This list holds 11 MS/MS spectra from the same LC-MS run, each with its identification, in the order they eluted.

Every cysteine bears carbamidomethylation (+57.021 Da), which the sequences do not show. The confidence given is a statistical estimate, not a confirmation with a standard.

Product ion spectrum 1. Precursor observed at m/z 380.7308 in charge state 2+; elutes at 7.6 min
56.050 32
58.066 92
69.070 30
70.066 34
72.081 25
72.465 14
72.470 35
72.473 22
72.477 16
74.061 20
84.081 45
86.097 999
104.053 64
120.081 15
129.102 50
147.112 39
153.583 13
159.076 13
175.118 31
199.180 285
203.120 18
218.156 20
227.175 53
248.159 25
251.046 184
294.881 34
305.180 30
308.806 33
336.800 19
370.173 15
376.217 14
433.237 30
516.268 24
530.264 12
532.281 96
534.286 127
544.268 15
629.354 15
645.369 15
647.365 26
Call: ILTGAGTK
Confidence: 0.99
Protein: UPF0301 protein NITMOv2_3594 (NITMOv2_3594, A0A0K2GGC1); Measured neutral mass: 759.447 Da
Fragment matches: 74.061 [immonium T], 84.081 [immonium K-17], 86.097 [immonium L/I], 129.102 [y1-18], 147.112 [y1], 159.076 [int. TG], 199.180 [a2], 227.175 [b2], 248.159 [y2], 305.180 [y3], 376.217 [y4], 433.237 [y5], 534.286 [y6], 629.354 [y7-18], 647.365 [y7]

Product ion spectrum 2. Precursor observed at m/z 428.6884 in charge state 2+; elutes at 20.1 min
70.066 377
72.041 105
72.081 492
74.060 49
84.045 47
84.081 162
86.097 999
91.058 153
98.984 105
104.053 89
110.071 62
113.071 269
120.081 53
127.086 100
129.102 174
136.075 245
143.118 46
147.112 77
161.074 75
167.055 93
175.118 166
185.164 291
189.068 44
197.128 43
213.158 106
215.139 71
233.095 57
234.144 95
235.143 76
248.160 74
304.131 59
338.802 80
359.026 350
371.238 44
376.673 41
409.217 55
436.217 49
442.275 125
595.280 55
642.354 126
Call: GMTMAMSK
Confidence: 0.90
Protein: Threonine synthase (thrC, A0A0K2GIS5); Measured neutral mass: 855.362 Da
Fragment matches: 74.060 [immonium T], 84.081 [immonium K-17], 104.053 [immonium M], 129.102 [y1-18], 147.112 [y1], 161.074 [a2], 189.068 [b2], 234.144 [y2], 436.217 [y4]

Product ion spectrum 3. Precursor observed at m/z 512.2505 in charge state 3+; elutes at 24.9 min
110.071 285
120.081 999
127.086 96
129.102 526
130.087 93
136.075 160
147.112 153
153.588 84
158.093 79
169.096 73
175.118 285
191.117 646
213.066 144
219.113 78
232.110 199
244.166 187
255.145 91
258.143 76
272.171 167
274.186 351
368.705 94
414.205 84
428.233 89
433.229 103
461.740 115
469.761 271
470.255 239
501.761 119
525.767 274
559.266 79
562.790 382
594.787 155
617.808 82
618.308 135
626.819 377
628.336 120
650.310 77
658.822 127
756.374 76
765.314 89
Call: AFQADM[Oxidation]ARPQEVR
Confidence: 0.99
Protein: Putative oxidoreductase (NITMOv2_0018, A0A0K2G7A5); Measured neutral mass: 1533.730 Da
Fragment matches: 120.081 [immonium F], 158.093 [y1-17], 175.118 [y1], 191.117 [a2], 219.113 [b2], 274.186 [y2], 469.761 [y8-64(2+)], 501.761 [y8(2+)], 559.266 [y9(2+)], 562.790 [y10-64(2+)], 594.787 [y10(2+)], 626.819 [y11-64(2+)], 628.336 [y5], 650.310 [y11-17(2+)], 658.822 [y11(2+)]

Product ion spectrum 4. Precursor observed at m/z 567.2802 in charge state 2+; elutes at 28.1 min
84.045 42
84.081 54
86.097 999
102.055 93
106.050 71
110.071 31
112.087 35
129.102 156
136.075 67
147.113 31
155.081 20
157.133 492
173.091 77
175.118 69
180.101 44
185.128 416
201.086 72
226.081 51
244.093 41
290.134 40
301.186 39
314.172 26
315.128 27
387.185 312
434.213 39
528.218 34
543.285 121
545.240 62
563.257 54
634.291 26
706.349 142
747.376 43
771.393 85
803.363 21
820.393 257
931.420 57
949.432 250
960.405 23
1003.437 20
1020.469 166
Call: LAENYRPPSS
Confidence: 0.99
Protein: Putative Fe(2+)-trafficking protein YggX (NITMOv2_1765, A0A0K2GB59); Measured neutral mass: 1132.546 Da
Fragment matches: 84.045 [immonium E-18], 86.097 [immonium L/I], 102.055 [immonium E], 106.050 [y1], 112.087 [immonium R-17], 136.075 [immonium Y], 157.133 [a2], 173.091 [int. AE-28], 185.128 [b2], 201.086 [int. AE], 226.081 [int. EN-18], 244.093 [int. EN], 290.134 [y3], 314.172 [b3], 315.128 [int. AEN], 387.185 [y4], 434.213 [int. NYR], 543.285 [y5], 563.257 [int. ENYR], 706.349 [y6], 747.376 [b6], 803.363 [y7-17], 820.393 [y7], 931.420 [y8-18], 949.432 [y8], 1003.437 [y9-17], 1020.469 [y9]

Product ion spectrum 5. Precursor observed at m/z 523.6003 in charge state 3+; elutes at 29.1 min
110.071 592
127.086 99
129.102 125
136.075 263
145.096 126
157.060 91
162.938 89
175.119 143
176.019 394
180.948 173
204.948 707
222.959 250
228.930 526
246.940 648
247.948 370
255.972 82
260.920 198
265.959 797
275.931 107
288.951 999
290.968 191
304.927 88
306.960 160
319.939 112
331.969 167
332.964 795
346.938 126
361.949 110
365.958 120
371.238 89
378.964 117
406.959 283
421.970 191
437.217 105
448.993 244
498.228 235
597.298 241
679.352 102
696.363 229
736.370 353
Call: ERPDVVHGSGNVFR
Confidence: 0.90
Protein: HigA2-like helix-turn-helix domain-containing protein (NITMOv2_1662, A0A0K2GB38); Measured neutral mass: 1567.779 Da
Fragment matches: 110.071 [immonium H], 175.119 [y1], 437.217 [y8(2+)], 498.228 [b4], 597.298 [b5], 679.352 [y6], 696.363 [b6], 736.370 [y7]

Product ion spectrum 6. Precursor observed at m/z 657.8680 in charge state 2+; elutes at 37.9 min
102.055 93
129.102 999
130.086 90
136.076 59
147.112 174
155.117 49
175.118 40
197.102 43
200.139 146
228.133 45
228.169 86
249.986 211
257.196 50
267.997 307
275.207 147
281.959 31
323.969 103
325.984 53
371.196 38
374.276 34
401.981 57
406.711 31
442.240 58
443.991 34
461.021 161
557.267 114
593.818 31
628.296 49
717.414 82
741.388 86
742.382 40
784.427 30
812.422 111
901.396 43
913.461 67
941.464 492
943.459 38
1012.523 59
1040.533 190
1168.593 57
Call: GRLDDALAEVKK
Confidence: 0.99
Protein: Uncharacterized protein (NITMOv2_3620, A0A0K2GHC3); Measured neutral mass: 1313.721 Da
Fragment matches: 102.055 [immonium E], 129.102 [y1-18], 130.086 [y1-17], 147.112 [y1], 197.102 [b2-17], 257.196 [y2-18], 275.207 [y2], 371.196 [b7(2+)], 374.276 [y3], 406.711 [b8(2+)], 442.240 [b4], 557.267 [b5], 628.296 [b6], 741.388 [b7], 784.427 [a8], 812.422 [b8], 941.464 [b9], 1040.533 [b10]

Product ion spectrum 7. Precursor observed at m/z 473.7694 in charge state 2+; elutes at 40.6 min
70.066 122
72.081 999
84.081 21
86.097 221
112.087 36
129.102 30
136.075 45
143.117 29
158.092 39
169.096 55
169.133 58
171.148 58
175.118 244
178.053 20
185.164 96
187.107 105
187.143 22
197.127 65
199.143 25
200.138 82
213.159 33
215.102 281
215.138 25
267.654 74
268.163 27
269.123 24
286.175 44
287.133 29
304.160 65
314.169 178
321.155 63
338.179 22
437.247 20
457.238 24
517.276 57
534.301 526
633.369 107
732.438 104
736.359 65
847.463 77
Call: VDVVPVYR
Confidence: 0.99
Protein: uroporphyrinogen-III C-methyltransferase (hemD, A0A0K2GBE6); Measured neutral mass: 945.524 Da
Fragment matches: 70.066 [immonium P], 72.081 [immonium V], 112.087 [immonium R-17], 136.075 [immonium Y], 158.092 [y1-17], 169.133 [int. VP-28], 171.148 [int. VV-28], 175.118 [y1], 187.107 [a2], 197.127 [int. VP], 199.143 [int. VV], 215.102 [b2], 267.654 [y4(2+)], 286.175 [a3], 314.169 [b3], 321.155 [y2-17], 338.179 [y2], 437.247 [y3], 517.276 [y4-17], 534.301 [y4], 633.369 [y5], 732.438 [y6], 847.463 [y7]

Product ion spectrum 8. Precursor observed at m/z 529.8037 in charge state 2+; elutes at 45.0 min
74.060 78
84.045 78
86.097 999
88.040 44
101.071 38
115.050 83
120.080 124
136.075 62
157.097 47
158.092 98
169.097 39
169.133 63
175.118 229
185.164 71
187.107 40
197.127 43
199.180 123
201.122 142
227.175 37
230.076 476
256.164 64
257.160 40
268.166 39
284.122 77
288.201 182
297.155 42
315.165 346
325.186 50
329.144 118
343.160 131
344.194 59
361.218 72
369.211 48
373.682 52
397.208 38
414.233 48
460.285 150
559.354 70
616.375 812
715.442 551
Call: GGDIVGVVSVR isolated at M+1
Confidence: 0.90
Measured neutral mass: 1057.593 Da (M+1 peak)
Fragment matches: 86.097 [immonium L/I], 88.040 [immonium D], 115.050 [b2], 157.097 [int. VG], 158.092 [y1-17], 169.097 [int. VS-18], 175.118 [y1], 187.107 [int. VS], 230.076 [b3], 256.164 [int. VGV], 257.160 [y2-17], 315.165 [a4], 343.160 [b4], 344.194 [y3-17], 361.218 [y3], 460.285 [y4], 559.354 [y5], 616.375 [y6], 715.442 [y7]

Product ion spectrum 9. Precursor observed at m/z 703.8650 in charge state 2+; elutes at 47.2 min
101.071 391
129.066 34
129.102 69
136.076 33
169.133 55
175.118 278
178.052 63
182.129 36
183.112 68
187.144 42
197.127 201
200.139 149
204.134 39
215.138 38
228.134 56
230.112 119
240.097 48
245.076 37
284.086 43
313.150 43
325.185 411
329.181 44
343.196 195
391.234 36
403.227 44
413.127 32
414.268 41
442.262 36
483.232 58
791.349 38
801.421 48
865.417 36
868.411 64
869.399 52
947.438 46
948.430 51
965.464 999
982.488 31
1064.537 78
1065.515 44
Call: LTQVPGSSAYLDR
Confidence: 0.99
Protein: CinA-like protein (cinA, A0A0K2GDC1); Measured neutral mass: 1405.715 Da
Fragment matches: 101.071 [immonium Q], 136.076 [immonium Y], 175.118 [y1], 187.144 [a2], 197.127 [b2-18], 200.139 [int. QV-28], 215.138 [b2], 228.134 [int. QV], 230.112 [int. TQ], 325.185 [b3-18], 329.181 [int. TQV], 343.196 [b3], 403.227 [y3], 414.268 [a4], 442.262 [b4], 483.232 [y9(2+)], 868.411 [y8], 948.430 [y9-17], 965.464 [y9], 1064.537 [y10]

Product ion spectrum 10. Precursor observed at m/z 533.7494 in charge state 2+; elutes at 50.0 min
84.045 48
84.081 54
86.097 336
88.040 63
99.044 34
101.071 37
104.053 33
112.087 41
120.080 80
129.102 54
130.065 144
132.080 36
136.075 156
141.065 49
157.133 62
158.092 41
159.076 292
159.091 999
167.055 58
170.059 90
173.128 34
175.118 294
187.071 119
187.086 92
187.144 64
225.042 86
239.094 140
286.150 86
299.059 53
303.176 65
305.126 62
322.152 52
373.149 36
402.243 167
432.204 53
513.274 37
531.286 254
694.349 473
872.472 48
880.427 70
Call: DAWYEVQR
Confidence: 0.99
Protein: Peptidase U62 (pmbA, A0A0K2GA68); Measured neutral mass: 1065.484 Da
Fragment matches: 84.045 [immonium E-18], 88.040 [a1], 101.071 [immonium Q], 112.087 [immonium R-17], 136.075 [immonium Y], 158.092 [y1-17], 159.076 [a2], 159.091 [immonium W], 175.118 [y1], 187.071 [b2], 286.150 [y2-17], 303.176 [y2], 373.149 [b3], 402.243 [y3], 432.204 [y6-17(2+)], 513.274 [y4-18], 531.286 [y4], 694.349 [y5], 880.427 [y6]

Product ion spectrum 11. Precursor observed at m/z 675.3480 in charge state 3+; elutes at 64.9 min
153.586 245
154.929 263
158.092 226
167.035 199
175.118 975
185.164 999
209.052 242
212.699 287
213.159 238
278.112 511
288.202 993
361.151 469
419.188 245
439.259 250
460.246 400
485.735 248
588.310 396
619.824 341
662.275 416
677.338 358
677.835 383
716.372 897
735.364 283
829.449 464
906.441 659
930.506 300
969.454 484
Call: LVTELDDRLPPIAGDEDR
Confidence: 0.90
Protein: histidine kinase (NITMOv2_0714, A0A0K2G890); Measured neutral mass: 2023.022 Da
Fragment matches: 158.092 [y1-17], 175.118 [y1], 185.164 [a2], 213.159 [b2], 419.188 [y3], 619.824 [y11(2+)], 662.275 [y6], 677.338 [y12(2+)], 677.835 [y12(2+) iso1], 906.441 [y16(2+)], 969.454 [y9]

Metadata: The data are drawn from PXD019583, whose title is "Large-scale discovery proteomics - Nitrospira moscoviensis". organism=Nitrospira moscoviensis. Experimental condition: run type: fraction series; strain: M-1; genome: NZ_CP011801.1; material: cells; medium: NOB mineral salts medium with nitrite; setting: membrane bioreactor, steady state; extract: soluble protein fraction, high pH reversed-phase fractionated; fraction: high pH fraction 3. Digested with trypsin. Mass spectrometer used: Q Exactive.